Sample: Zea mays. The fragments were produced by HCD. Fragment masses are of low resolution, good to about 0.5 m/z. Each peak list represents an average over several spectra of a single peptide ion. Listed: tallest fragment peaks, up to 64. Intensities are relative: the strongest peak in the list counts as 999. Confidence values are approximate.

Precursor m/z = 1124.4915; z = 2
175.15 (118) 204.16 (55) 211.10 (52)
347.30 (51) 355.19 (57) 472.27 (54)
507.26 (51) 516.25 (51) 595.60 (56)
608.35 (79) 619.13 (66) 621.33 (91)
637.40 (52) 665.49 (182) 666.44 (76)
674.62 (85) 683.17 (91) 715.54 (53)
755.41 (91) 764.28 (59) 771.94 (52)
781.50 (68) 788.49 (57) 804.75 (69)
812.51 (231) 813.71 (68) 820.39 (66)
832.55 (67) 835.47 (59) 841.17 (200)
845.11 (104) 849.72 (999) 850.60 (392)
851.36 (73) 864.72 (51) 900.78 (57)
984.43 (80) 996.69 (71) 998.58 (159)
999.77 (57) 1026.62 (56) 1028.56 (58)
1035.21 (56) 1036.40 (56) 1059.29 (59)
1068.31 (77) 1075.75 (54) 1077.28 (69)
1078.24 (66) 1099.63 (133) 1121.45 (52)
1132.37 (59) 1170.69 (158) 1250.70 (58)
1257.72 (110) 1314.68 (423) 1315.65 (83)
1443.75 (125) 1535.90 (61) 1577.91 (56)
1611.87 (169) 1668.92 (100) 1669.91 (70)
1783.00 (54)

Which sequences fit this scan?
- FSC(+57.02)ANGPAEGSATSVFGTC(+57.02)TAR, almost certain, 99%

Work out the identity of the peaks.
175.15 -> y1 +R, 347.30 -> y3 +TA, 507.26 -> y4 +C(+57.02), 608.35 -> y5 +T, 665.49 -> y6 +G, 812.51 -> y7 +F, 998.58 -> y9 +SV, 1099.63 -> y10 +T, 1170.69 -> y11 +A, 1257.72 -> y12 +S, 1314.68 -> y13 +G, 1443.75 -> y14 +E, 1611.87 -> y16 +PA, 1668.92 -> y17 +G, 1783.00 -> y18 +N, 637.40 -> b6, 1250.70 -> b13, 788.49 -> b8-NH3, 666.44 -> y6 M+1, 813.71 -> y7 M+1, 999.77 -> y9 M+1, 1315.65 -> y13 M+1, 1669.91 -> y17 M+1

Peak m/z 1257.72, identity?
It is y12 at m/z 1257.72: the last 12 residues (SATSVFGTCTAR), charge 1+.

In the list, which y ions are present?
y1, y3, y4, y5, y6, y7, y9, y10, y11, y12, y13, y14, y16, y17 and y18.

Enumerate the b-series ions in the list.
b6 and b13.